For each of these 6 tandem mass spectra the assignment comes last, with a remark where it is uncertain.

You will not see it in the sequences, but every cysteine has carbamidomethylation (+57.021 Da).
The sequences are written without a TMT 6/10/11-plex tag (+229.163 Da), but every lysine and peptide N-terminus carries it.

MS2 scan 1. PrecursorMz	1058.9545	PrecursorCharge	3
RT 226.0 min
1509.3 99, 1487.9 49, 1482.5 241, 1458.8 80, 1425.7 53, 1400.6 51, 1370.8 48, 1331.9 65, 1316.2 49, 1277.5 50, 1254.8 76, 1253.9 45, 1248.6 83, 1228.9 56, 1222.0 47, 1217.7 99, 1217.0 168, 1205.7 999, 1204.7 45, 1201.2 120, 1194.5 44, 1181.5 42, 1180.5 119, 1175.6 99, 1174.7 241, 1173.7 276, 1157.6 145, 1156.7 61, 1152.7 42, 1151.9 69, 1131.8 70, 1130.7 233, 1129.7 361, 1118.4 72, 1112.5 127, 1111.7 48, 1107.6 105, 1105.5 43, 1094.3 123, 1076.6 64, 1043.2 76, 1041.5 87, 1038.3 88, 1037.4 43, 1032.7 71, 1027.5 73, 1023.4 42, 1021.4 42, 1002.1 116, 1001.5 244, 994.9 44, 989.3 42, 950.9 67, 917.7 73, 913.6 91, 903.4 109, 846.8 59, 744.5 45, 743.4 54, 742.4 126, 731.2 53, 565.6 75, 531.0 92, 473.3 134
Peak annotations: 1032.7 (y5), 1129.7 (y6 +P), 565.6 (y6++), 1228.9 (y7 +V), 1487.9 (y10 +GTT), 846.8 (y12++ +GF), 1001.5 (y15++ +PVL), 1217.0 (y19++), 742.4 (b5), 913.6 (b7 +GN), 531.0 (b8++ +F), 1173.7 (b9 +I), 1111.7 (y6-H2O), 1156.7 (b9-NH3), 903.4 (y13++ or y4), 743.4 (b5 isotope), 1130.7 (y6 isotope), 1174.7 (b9 isotope)
Candidate peptides:
- VALNDGNFIPVLGFGTTVPEKVAK picked at isotope +1 90%
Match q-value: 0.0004 | Protein: 3-alpha-hydroxysteroid dehydrogenase (Akr1c9, P23457) | Protein positions: 8-31 | Species: Rattus norvegicus

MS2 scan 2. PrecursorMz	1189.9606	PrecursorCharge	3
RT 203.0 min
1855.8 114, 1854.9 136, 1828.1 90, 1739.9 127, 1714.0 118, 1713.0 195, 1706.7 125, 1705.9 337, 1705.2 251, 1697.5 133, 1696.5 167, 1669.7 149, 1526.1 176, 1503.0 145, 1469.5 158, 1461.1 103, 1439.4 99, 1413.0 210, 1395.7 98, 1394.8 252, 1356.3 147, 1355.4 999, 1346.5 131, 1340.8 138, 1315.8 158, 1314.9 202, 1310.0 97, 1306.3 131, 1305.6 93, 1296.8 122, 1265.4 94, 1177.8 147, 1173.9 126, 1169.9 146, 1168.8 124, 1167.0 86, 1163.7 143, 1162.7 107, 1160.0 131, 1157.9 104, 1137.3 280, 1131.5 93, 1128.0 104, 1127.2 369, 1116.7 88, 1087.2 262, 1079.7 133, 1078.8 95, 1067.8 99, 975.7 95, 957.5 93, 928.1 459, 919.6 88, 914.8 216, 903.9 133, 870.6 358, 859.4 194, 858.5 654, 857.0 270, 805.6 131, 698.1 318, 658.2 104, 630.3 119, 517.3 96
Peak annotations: 1162.7 (y7), 1394.8 (y9 +MT), 698.1 (y9++), 1739.9 (y12 +ETD), 870.6 (y12++), 1854.9 (y13 +D), 928.1 (y13++), 1127.2 (y16++ +PWD), 1305.6 (y17++ +K), 1355.4 (y18++ +V), 903.9 (y18+++), 1413.0 (y19++ +D), 1469.5 (y20++ +L), 1526.1 (y21++ +L), 517.3 (b3 +SSI), 630.3 (b4 +L), 858.5 (b6 +LD), 957.5 (b7 +V), 1314.9 (b8 +K), 658.2 (b8++), 1713.0 (b11 +PWD), 857.0 (b11++), 1828.1 (b12 +D), 914.8 (b12++), 1087.2 (b15++ +ETD), 1503.0 (b20++), 1296.8 (b8-H2O or y17-H2O++), 859.4 (b6 isotope), 1315.8 (b8 isotope), 1395.7 (y9 isotope), 1714.0 (b11 isotope), 1855.8 (y13 isotope)
Candidate peptides:
- SSILLDVKPWDDETDMTKLEECVR picked at isotope +1 99%
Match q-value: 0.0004 | Protein: Elongation factor 1-beta (Eef1b2, A6IPG1) | Protein positions: 140-163 | Species: Rattus norvegicus

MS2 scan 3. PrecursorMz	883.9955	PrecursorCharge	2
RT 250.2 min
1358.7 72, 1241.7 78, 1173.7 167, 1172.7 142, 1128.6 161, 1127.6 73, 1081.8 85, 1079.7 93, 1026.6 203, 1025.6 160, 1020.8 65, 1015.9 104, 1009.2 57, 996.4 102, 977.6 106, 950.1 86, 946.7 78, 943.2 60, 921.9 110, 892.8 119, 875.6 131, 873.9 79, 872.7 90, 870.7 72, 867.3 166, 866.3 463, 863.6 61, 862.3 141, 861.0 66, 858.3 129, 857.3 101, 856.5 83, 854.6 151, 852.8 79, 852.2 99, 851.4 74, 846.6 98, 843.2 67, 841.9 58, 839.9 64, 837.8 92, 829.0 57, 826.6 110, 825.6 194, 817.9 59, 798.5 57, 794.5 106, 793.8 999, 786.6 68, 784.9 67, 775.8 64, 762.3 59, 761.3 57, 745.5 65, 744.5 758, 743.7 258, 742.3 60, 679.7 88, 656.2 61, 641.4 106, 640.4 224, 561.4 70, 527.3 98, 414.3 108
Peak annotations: 742.3 (y6), 1127.6 (y10), 414.3 (b2 +LA), 527.3 (b3 +L), 640.4 (b4 +I), 825.6 (b6 +GQ), 1025.6 (b8 +SL), 1172.7 (b9 +F), 641.4 (b4 isotope), 826.6 (b6 isotope)
Candidate peptides:
- LALIGQSLFGQEVY 80%

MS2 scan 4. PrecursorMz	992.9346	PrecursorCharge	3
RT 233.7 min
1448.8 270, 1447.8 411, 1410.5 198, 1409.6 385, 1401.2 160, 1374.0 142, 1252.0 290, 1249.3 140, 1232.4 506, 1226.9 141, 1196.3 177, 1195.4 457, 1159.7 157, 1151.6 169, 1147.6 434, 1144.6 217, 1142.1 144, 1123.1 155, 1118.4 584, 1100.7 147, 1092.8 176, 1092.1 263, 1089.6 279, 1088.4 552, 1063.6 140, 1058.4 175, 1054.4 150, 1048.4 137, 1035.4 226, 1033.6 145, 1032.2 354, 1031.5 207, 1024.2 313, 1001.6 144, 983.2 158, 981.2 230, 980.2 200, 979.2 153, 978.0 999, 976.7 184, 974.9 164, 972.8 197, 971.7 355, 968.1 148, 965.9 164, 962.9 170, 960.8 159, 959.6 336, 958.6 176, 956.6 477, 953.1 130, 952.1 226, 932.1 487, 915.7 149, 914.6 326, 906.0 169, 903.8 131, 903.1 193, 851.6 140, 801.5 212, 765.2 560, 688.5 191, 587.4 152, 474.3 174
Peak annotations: 851.6 (y5), 1447.8 (y11), 903.1 (y12++ +K), 1031.5 (y15++ +GTV), 1088.4 (y16++ +I), 1144.6 (y17++ +I), 1195.4 (y18++ +T), 1252.0 (y19++ +I), 474.3 (b2 +ML), 587.4 (b3 +I), 688.5 (b4 +T), 801.5 (b5 +I), 914.6 (b6 +I), 971.7 (b7 +G), 765.2 (b10++ +TVK), 906.0 (b13++ +PNA), 962.9 (b14++ +N), 1063.6 (b16++ +SI), 1033.6 (y7-H2O), 915.7 (b6 isotope), 972.8 (b7 isotope), 1448.8 (y11 isotope)
Candidate peptides:
- MLITIIGTVKPNANSITLNFK picked at isotope +1 99%
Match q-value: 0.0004

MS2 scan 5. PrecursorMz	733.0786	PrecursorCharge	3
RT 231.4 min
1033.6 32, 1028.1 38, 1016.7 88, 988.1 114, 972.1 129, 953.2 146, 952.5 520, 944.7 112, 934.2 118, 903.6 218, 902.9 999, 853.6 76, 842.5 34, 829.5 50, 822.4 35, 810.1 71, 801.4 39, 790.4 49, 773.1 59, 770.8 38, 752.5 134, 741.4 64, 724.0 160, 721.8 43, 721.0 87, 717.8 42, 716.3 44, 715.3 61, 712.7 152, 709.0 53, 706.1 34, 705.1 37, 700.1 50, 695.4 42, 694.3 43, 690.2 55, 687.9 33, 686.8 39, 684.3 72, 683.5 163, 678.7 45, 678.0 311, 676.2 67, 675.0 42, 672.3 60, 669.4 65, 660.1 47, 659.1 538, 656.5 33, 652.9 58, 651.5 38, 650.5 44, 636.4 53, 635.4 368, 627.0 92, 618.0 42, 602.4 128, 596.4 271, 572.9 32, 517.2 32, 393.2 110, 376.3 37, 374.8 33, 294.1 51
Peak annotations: 294.1 (y3 +AGF), 393.2 (y4 +V), 694.3 (y7 +DSV), 842.5 (y13++), 790.4 (b5), 1033.6 (b7 +NE), 810.1 (b10++ +IKD), 853.6 (b11++ +S), 902.9 (b12++ +V), 952.5 (b13++ +V), 988.1 (b14++ +A), 1016.7 (b15++ +G)
Candidate peptides:
- GVQYLNEIKDSVVAGF 99%
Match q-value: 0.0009

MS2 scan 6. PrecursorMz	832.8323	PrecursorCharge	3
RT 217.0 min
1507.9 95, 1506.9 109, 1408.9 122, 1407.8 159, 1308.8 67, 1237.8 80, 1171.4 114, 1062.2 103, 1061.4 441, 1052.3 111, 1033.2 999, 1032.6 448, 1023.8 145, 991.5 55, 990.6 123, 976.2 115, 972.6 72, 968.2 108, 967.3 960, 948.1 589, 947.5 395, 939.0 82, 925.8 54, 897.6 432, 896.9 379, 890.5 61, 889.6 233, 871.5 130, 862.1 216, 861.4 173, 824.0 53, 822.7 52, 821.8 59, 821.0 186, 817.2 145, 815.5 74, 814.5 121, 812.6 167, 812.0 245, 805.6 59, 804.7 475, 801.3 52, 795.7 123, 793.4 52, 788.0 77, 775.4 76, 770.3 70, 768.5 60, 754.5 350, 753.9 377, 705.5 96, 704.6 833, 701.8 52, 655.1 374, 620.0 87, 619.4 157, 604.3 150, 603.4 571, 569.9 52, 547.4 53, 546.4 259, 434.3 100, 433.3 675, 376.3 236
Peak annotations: 376.3 (y1 +K), 433.3 (y2 +G), 546.4 (y3 +I), 603.4 (y4 +G), 775.4 (y6 +AT), 889.6 (y8 +GG), 990.6 (y9 +T), 801.3 (y15++), 768.5 (b6), 569.9 (b9++ +QNQ), 1237.8 (b10 +V), 619.4 (b10++), 1308.8 (b11 +A), 655.1 (b11++), 1407.8 (b12 +V), 1506.9 (b13 +V), 753.9 (b13++), 804.7 (b14++ +T), 861.4 (b16++ +GG), 896.9 (b17++ +A), 947.5 (b18++ +T), 976.2 (b19++ +G), 1032.6 (b20++ +I), 1061.4 (b21++ +G), 814.5 (y7-H2O), 871.5 (y8-H2O), 972.6 (y9-H2O), 795.7 (b14-H2O++), 824.0 (b15-H2O++), 967.3 (b19-H2O++), 1023.8 (b20-H2O++), 1052.3 (b21-H2O++), 704.6 (b12++ or y5), 939.0 (b18-H2O++ or b18-NH3++), 434.3 (y2 isotope), 547.4 (y3 isotope), 604.3 (y4 isotope), 890.5 (y8 isotope), 991.5 (y9 isotope), 1408.9 (b12 isotope), 1507.9 (b13 isotope)
Candidate peptides:
- LAAGLLQNQVAVVTGGATGIGK 99%
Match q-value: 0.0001 | Protein: Peroxisomal trans-2-enoyl-CoA reductase (Pecr, Q9WVK3) | Protein positions: 11-32 | Species: Rattus norvegicus

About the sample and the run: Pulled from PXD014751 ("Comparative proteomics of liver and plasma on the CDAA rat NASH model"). The sample was sourced from Rattus norvegicus. Sample details: strain: Han Wistar (RjHan:WI); time: 12 weeks on diet; diet: CDAA and CSAA animals mixed in one TMT plex. Proteolytic enzyme: trypsin. Setup: Orbitrap Fusion Lumos, CID. Expect fragment mass errors of up to 0.5 m/z.